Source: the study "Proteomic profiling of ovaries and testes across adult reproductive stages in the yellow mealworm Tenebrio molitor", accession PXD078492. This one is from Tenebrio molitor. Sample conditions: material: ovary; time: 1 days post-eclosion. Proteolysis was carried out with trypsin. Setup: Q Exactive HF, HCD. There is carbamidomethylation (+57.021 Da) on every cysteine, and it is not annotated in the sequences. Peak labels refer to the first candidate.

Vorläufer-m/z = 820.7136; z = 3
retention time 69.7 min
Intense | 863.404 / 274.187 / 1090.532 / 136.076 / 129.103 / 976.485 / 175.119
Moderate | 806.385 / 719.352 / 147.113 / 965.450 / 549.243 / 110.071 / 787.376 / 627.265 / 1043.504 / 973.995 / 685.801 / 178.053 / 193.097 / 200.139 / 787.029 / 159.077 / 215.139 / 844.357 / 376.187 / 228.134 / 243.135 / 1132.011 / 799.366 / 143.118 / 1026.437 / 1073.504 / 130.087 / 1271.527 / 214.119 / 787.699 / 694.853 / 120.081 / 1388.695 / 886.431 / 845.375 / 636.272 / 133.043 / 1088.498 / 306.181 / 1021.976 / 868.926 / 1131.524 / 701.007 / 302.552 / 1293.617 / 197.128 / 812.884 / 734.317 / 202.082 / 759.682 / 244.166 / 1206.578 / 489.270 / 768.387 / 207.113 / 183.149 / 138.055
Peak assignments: 175.119: y1 +R, 274.187: y2 +V, 549.243: y4 +CD, 719.352: y6 +GI, 806.385: y7 +S, 863.404: y8 +G, 976.485: y9 +L, 1090.532: y10 +N, 787.029: y22³⁺, 159.077: b2 +TG, 844.357: b8, 1271.527: b12, 636.272: b12²⁺, 685.801: b13²⁺ +V, 799.366: b15²⁺ +NL, 1073.504: y10-NH3, 627.265: b12-H2O²⁺, 734.317: b14-NH3²⁺, 200.139: internal NL-CO, 202.082: internal SN, 214.119: internal NV, 228.134: internal NL, 110.071: immonium H, 133.043: immonium C(cam)
Best hit: TGTSISHCPESNVNLGSGICDVR (99%)
Molecular formula: C98H162N32O38S2 | Theoretical neutral mass: 2459.1169 Da | Precursor mass error: +0.8 ppm | Cleavages seen: 12 of 22